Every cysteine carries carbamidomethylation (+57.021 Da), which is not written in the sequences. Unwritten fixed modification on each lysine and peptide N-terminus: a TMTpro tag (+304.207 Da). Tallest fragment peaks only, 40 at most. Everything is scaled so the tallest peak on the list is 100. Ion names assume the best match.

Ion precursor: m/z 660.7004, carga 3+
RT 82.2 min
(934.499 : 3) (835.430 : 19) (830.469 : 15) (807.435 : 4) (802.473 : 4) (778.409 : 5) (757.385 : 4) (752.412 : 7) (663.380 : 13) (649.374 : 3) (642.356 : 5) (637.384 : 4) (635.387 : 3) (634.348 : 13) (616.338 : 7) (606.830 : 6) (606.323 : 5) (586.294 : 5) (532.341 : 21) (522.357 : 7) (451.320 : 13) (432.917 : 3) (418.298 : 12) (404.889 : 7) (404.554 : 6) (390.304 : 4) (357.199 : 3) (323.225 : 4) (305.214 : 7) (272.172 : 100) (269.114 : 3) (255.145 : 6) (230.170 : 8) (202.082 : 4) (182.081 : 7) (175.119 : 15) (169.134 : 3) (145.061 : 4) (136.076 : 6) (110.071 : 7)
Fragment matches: 305.214 whole tag, 451.320 y1, 522.357 y2, 616.338 b4-H2O, 634.348 b4, 637.384 y3, 752.412 y4, 802.473 a6, 830.469 b6
Possible identities: {"QGGSPVIEGVDDAK": "good, 90%"}
Elemental formula: C73[13C]14H144N18[15N]4O29
Calculated monoisotopic mass: 1979.0821 Da
Precursor mass error: -1.4 ppm
Share of listed intensity explained: 20%
Protein: Unconventional myosin-Va (MYO5A, Q9Y4I1)
Residues: 290-303
Protein's organism: Homo sapiens
Observed mass: 1979.079 Da
Residues whose order the peaks leave open: Q1-S4, P5-V6, I7-V10

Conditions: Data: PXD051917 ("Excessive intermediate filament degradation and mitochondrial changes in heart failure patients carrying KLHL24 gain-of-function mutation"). The biological material was derived from Homo sapiens. Enzyme used for proteolysis: trypsin. Mass spectrometer: Orbitrap Exploris 480. Fragmentation method: HCD.